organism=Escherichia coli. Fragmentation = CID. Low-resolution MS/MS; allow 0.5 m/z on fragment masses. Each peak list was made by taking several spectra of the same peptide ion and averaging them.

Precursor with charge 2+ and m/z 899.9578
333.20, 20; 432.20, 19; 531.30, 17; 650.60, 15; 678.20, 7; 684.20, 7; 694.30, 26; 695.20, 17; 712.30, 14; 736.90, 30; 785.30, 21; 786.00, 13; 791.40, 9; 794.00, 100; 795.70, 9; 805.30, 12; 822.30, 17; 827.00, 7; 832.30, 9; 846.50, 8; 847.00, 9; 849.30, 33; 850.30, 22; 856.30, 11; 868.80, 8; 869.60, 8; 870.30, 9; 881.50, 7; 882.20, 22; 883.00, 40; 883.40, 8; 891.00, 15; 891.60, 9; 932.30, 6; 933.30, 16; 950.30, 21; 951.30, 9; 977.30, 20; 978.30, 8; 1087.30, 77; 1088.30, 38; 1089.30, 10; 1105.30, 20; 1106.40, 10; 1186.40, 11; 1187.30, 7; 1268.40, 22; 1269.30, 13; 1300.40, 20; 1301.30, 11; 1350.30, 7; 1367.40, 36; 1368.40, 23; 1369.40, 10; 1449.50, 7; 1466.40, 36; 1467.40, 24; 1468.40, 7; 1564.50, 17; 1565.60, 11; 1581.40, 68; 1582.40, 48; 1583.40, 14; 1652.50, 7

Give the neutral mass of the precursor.
With 1.00728 as the proton mass, (m/z − 1.00728) × 2 = 1797.901 Da.

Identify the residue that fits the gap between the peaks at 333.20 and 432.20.
The gap comes to 99.00. The residue that fits is valine (V), residue mass 99.07.

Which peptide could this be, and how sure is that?
VINGDNVHQQYVVDAK, firm

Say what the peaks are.
- y3, 333.20
- y4, 432.20
- y5, 531.30
- y11^2+, 650.60
- a7, 684.20
- y6 or b7-H2O, 694.30
- b7, 712.30
- y13^2+, 736.90
- b14^2+, 791.40
- y14^2+, 794.00
- y7-NH3, 805.30
- y7, 822.30
- b15^2+, 827.00
- b8-NH3, 832.30
- b8, 849.30
- b8 isotope, 850.30
- precursor-H2O^2+, 891.00
- precursor-NH3^2+, 891.60
- y8-H2O, 932.30
- y8-NH3, 933.30
- y8, 950.30
- y8 isotope, 951.30
- b9, 977.30
- b9 isotope, 978.30
- y9, 1087.30
- y9 isotope, 1088.30
- b10, 1105.30
- b10 isotope, 1106.40
- y10, 1186.40
- y10 isotope, 1187.30
- b11, 1268.40
- b11 isotope, 1269.30
- y11, 1300.40
- y11 isotope, 1301.30
- b12-NH3, 1350.30
- b12, 1367.40
- b12 isotope, 1368.40
- b13-NH3, 1449.50
- b13, 1466.40
- b13 isotope, 1467.40
- b14-NH3, 1564.50
- b14-NH3 isotope, 1565.60
- b14, 1581.40
- b14 isotope, 1582.40
- b15, 1652.50

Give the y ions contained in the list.
y3, y4, y5, y7, y8, y9, y10, y11, y13 and y14.

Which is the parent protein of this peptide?
UDP-N-acetyl-D-mannosamine dehydrogenase (wecC, P27829), residues 401 to 416.

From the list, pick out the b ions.
b7, b8, b9, b10, b11, b12, b13, b14 and b15.

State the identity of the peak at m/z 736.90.
m/z 736.90: y13^2+, the last 13 residues (GDNVHQQYVVDAK), charge 2+.